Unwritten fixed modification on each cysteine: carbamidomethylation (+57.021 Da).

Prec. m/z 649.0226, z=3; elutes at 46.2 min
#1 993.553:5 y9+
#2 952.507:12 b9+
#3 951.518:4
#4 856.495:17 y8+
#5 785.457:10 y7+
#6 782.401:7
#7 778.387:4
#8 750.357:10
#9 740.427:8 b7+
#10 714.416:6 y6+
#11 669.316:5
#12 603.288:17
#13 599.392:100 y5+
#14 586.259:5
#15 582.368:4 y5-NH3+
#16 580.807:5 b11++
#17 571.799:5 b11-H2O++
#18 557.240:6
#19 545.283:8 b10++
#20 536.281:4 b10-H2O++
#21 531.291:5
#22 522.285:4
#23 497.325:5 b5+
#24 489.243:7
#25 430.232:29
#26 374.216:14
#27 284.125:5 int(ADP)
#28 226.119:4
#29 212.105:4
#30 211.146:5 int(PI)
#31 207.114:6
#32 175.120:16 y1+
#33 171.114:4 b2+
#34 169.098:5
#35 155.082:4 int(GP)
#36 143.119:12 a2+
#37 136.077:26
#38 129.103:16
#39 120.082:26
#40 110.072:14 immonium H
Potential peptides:
1) GLLGRWGPN(+0.98)HAADPIITR: very strong, 99%
Chemical formula: C87H137N27O24 | Calculated monoisotopic mass: 1944.0330 Da | Error: +6.7 ppm | Protein match: ADP-ribose pyrophosphatase, mitochondrial (NUDT9, Q9BW91) | Protein positions: 160-177

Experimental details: Species of origin: Homo sapiens. Digested with trypsin. Peptide fragmentation: HCD.